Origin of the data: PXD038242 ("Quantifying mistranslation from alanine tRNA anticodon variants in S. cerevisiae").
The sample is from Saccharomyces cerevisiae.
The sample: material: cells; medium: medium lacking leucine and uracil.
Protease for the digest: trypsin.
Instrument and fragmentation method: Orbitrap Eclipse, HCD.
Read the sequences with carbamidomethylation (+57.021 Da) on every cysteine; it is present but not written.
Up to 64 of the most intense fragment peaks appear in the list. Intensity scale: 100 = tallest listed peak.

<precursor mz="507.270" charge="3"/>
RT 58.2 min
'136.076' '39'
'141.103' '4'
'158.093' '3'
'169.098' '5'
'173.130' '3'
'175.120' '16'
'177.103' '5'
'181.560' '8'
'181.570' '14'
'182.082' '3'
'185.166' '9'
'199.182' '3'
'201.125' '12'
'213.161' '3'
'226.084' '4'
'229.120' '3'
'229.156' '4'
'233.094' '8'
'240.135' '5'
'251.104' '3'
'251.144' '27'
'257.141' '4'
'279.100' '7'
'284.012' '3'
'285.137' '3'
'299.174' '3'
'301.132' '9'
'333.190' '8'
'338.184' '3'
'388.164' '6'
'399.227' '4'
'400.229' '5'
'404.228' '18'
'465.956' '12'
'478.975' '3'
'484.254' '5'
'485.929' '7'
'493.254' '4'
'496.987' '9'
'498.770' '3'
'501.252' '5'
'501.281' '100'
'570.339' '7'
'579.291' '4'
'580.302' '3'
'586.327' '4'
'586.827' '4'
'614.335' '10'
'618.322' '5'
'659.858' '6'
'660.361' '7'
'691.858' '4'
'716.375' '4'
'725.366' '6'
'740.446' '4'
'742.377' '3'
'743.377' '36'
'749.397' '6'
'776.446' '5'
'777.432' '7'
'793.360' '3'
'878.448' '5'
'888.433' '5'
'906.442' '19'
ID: YHSLIEYLPAASR, very high
Share of listed intensity explained: 64% | Bonds covered: 10 of 12 | Protein match: Ribosomal lysine N-methyltransferase 2 (RKM2, Q03942) | Organism: Saccharomyces cerevisiae
Annotation: 175.12 [y1]; 333.19 [y3]; 404.23 [y4]; 501.28 [y5]; 251.14 [y5(2+)]; 777.43 [y7]; 301.13 [b2]; 388.16 [b3]; 501.25 [b4]; 614.34 [b5]; 743.38 [b6]; 906.44 [b7]; 158.09 [y1-NH3]; 484.25 [y5-NH3]; 299.17 [y6-NH3(2+)]; 725.37 [b6-H2O]; 888.43 [b7-H2O]; 878.45 [a7]; 141.10 [internal PA-CO]; 169.10 [internal PA]; 173.13 [internal SL-CO]; 201.13 [internal SL]; 240.14 [internal PAA]; 338.18 [internal HSL]; 136.08 [imm(Y)]